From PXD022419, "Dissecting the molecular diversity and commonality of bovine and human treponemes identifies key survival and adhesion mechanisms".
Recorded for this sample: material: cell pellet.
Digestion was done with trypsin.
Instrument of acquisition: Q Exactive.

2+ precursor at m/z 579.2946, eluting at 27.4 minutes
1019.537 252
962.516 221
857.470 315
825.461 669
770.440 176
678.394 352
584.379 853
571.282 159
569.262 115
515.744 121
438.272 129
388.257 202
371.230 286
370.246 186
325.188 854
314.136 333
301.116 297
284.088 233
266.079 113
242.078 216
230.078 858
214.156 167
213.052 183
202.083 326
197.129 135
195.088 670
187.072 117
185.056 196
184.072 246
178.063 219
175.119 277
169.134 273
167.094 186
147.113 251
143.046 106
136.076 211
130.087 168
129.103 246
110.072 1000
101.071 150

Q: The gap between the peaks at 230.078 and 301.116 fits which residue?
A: Taking the difference yields 71.038, in agreement with alanine (A), residue mass 71.037.

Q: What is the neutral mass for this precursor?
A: 1156.575 Da = 2 × (m/z − 1.00728).

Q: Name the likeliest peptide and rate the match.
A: NDASGEPVQIK
Assignment confidence: 0.99
Other contenders: n/a

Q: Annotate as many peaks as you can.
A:
  147.113 y_1
  388.257 y_3
  584.379 y_5
  770.440 y_7
  857.470 y_8
  230.078 b_2
  301.116 b_3
  129.103 y_1-H2O
  130.087 y_1-NH3
  370.246 y_3-H2O
  371.230 y_3-NH3
  213.052 b_2-NH3
  284.088 b_3-NH3
  202.083 a_2
  325.188 int PVQ
  438.272 int PVQI
  101.071 imm Q